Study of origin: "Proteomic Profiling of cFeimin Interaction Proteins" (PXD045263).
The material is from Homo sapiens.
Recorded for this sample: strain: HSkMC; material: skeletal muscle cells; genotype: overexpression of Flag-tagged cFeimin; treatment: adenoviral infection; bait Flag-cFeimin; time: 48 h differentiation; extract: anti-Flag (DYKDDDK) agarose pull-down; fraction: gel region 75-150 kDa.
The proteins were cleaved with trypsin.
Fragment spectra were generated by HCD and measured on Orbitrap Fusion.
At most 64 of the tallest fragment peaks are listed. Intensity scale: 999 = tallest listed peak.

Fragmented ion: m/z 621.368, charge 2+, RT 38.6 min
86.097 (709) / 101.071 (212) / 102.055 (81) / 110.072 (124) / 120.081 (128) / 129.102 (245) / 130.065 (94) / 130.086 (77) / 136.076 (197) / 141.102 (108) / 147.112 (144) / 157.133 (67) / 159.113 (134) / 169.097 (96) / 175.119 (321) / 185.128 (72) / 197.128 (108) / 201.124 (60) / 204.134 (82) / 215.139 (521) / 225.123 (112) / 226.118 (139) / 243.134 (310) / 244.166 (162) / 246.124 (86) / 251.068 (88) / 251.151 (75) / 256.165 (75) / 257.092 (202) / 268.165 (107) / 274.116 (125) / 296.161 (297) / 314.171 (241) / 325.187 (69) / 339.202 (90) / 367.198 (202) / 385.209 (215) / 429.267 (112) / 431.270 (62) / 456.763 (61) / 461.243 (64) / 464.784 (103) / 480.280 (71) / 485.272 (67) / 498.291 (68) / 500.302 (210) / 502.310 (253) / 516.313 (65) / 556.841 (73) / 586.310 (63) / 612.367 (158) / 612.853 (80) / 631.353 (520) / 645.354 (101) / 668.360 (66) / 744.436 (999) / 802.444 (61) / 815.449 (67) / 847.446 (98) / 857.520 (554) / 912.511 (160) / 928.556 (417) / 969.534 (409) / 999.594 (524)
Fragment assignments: 86.097 is immonium L/I, 101.071 is immonium Q, 102.055 is a1, 157.133 is internal-LA-CO, 175.119 is y1, 185.128 is internal-LA, 215.139 is a2, 225.123 is b2-H2O, 243.134 is b2, 256.165 is internal-LAA, 296.161 is b3-H2O, 314.171 is b3, 367.198 is b4-H2O, 385.209 is b4, 429.267 is y7²⁺, 431.270 is y3, 464.784 is y8²⁺, 480.280 is b5-H2O, 498.291 is b5, 500.302 is y9²⁺, 502.310 is y4, 556.841 is y10²⁺, 612.853 is precursor-NH3²⁺, 631.353 is y5, 744.436 is y6, 857.520 is y7, 928.556 is y8, 999.594 is y9
Candidates:
- ELAALLEAQKR (prob. 99%)
Modifications: none
Elemental formula: C54H96N16O17
Calculated monoisotopic mass: 1240.7139 Da
Backbone bonds with an ion: 9 of 10
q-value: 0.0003
Residues whose order the peaks leave open: Q9-K10